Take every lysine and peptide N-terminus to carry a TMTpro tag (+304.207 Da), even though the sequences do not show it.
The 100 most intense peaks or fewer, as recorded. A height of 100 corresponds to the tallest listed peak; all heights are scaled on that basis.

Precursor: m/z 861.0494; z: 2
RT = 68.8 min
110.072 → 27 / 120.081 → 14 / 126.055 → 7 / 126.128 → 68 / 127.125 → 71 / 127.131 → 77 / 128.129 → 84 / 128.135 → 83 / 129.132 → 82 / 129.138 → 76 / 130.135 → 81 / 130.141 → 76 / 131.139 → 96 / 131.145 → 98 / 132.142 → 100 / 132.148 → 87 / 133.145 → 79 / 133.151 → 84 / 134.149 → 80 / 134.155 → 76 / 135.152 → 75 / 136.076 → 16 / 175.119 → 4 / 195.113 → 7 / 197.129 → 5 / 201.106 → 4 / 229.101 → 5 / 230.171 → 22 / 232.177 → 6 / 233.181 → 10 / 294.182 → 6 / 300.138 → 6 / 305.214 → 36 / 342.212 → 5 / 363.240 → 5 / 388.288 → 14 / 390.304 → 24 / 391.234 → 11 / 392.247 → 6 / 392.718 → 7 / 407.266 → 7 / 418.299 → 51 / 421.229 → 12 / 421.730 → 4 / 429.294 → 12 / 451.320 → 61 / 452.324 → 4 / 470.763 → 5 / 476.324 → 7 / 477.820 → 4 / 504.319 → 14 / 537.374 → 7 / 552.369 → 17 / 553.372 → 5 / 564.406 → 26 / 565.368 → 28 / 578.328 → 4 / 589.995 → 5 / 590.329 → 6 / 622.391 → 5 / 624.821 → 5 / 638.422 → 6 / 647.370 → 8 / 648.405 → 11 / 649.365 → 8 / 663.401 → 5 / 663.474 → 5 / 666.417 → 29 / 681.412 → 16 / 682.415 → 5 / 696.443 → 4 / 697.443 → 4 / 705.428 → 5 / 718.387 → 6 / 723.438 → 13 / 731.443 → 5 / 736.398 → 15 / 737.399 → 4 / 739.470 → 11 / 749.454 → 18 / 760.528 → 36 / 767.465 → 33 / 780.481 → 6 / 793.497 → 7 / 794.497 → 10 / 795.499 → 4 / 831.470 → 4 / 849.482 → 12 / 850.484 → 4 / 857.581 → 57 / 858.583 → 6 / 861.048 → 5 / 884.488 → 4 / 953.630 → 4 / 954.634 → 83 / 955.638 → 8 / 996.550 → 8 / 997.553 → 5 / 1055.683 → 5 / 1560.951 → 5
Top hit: LFTTPPPVIK
Conf.: 99%
Could also be: none close
Formula: C71[13C]14H139N13[15N]4O19; Calculated monoisotopic mass: 1720.0784 Da; Cleavages seen: 9 of 9; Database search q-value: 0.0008; Organism: Mus musculus; Observed mass: 1720.084 Da; Order not shown by the fragments: none
Ions assigned:
  120.081 immonium F
  126.128 reporter ion
  127.125 reporter ion
  127.131 reporter ion
  128.129 reporter ion
  128.135 reporter ion
  129.132 reporter ion
  129.138 reporter ion
  130.135 reporter ion
  130.141 reporter ion
  131.139 reporter ion
  131.145 reporter ion
  132.142 reporter ion
  132.148 reporter ion
  133.145 reporter ion
  133.151 reporter ion
  134.149 reporter ion
  134.155 reporter ion
  135.152 reporter ion
  195.113 internal PP
  197.129 internal PV
  294.182 internal PPV
  305.214 intact tag
  390.304 a1
  391.234 internal PPPV
  407.266 internal PPVI
  418.299 b1
  429.294 y5^2
  451.320 y1
  452.324 y1 iso1
  477.820 y6^2
  504.319 internal PPPVI
  537.374 a2
  564.406 y2
  565.368 b2
  638.422 a3
  648.405 b3-H2O
  663.474 y3
  666.417 b3
  739.470 a4
  749.454 b4-H2O
  760.528 y4
  767.465 b4
  857.581 y5
  858.583 y5 iso1
  861.048 prec^2
  954.634 y6
  955.638 y6 iso1
  1055.683 y7

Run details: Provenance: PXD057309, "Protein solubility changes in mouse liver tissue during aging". The sample material stems from Mus musculus. Proteins were proteolysed with trypsin. The fragmentation method was HCD, and the measurements were made on Orbitrap Exploris 480.